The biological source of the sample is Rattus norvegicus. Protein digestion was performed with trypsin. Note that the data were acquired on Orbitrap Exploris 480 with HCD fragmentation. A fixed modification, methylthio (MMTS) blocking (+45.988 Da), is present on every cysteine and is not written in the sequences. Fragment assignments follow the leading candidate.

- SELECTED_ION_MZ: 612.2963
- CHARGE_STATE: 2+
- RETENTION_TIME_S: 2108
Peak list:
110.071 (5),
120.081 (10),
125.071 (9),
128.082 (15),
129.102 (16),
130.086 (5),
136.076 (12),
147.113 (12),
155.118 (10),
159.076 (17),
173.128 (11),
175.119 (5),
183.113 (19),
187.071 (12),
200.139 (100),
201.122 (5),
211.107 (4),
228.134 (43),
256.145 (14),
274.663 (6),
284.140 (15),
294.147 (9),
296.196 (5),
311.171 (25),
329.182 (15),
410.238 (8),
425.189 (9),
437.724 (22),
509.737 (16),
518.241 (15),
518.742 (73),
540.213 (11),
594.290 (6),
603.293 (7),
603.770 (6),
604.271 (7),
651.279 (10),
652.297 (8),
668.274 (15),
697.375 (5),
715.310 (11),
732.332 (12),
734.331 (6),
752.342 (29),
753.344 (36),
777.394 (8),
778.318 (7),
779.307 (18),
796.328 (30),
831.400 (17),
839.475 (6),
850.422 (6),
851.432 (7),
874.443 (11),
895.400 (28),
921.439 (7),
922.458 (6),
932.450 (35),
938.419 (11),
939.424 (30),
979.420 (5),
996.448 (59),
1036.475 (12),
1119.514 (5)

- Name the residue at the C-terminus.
  The residue is lysine (K).

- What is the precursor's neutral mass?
  The value is 1222.578 Da, the product of (m/z − 1.00728) and 2.

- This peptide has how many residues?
  The peptide is 10 residues long.

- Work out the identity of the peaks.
    147.113 y1
  294.147 y2
  425.189 y3
  540.213 y4
  668.274 y5
  796.328 y6
  895.400 y7
  996.448 y8
  228.134 b2
  329.182 b3
  129.102 y1-18
  130.086 y1-17
  604.271 y5-64
  732.332 y6-64
  778.318 y6-18
  779.307 y6-17
  831.400 y7-64
  932.450 y8-64
  979.420 y8-17
  211.107 b2-17
  311.171 b3-18
  410.238 b4-18
  200.139 a2
  173.128 int(TV-28)
  183.113 int(TV-18)
  201.122 int(TV)

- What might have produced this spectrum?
  NLTVQQDMM(+15.99)K [fairly confident]; or NLTVQQDM(+15.99)MK [doubtful]
These differ only in where the modification sits.

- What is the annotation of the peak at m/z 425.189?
  Ion: y3. m/z: 425.189. Corresponds to the last 3 residues (MMK), charge 1+.